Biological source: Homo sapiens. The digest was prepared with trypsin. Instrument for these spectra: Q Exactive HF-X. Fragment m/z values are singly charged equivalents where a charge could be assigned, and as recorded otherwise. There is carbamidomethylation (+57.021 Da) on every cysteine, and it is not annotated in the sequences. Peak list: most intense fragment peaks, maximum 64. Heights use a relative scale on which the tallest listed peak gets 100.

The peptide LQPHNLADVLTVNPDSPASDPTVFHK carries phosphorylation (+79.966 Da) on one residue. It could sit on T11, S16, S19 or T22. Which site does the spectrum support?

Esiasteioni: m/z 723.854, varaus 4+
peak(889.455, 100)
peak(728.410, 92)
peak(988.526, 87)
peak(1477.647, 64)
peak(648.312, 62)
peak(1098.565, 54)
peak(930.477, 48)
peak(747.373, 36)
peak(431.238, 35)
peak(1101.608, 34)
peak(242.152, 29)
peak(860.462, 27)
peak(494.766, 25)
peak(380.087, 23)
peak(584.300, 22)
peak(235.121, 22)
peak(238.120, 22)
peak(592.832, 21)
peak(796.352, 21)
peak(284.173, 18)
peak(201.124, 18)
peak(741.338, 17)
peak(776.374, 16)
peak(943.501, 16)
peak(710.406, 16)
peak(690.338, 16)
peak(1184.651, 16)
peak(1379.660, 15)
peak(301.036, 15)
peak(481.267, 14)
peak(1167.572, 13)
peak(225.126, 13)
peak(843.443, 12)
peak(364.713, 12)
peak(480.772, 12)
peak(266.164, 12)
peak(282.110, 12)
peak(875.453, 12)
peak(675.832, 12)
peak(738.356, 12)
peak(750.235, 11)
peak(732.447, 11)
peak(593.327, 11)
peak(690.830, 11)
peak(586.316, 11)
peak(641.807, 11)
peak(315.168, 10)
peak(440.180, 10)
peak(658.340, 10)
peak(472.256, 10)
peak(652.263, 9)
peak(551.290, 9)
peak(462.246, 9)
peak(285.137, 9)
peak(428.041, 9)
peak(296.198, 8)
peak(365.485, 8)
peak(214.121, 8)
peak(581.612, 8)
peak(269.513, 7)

Answer: S16 (LQPHNLADVLTVNPDS[Phospho]PASDPTVFHK). The site that agrees with y8 at 930.477 and y10 at 1098.565 is S16 and not S19. The signal assigned to y14^2+ at 796.352 and y13 at 1477.647 is compatible with S16 and not with T11. With the modification on S16 there is a fit to y6 at 728.410, y8 at 930.477 and y10 at 1098.565; with it on T22 there is not.

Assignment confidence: almost certain, 99%
Assigned peaks:
- int TV, 201.124
- int VN, 214.121
- b2-NH3, 225.126
- int PH, 235.121
- b2, 242.152
- y2-H2O, 266.164
- y2, 284.173
- int FH, 285.137
- int TVN, 315.168
- y6^2+, 364.713
- int PDS[Phospho], 380.087
- y3, 431.238
- int PHNL, 462.246
- b9^2+, 494.766
- y11-H3PO4^2+, 584.300
- b11-H2O^2+, 592.832
- b11-NH3^2+, 593.327
- y12-H3PO4^2+, 641.807
- int PHNLAD, 648.312
- y13-H3PO4^2+, 690.338
- y6-H2O, 710.406
- y6, 728.410
- y14^2+, 796.352
- y7, 843.443
- b8, 889.455
- y8, 930.477
- b9, 988.526
- y10, 1098.565
- b10, 1101.608
- y11-H3PO4, 1167.572
- b11-H2O, 1184.651
- y13-H3PO4, 1379.660
- y13, 1477.647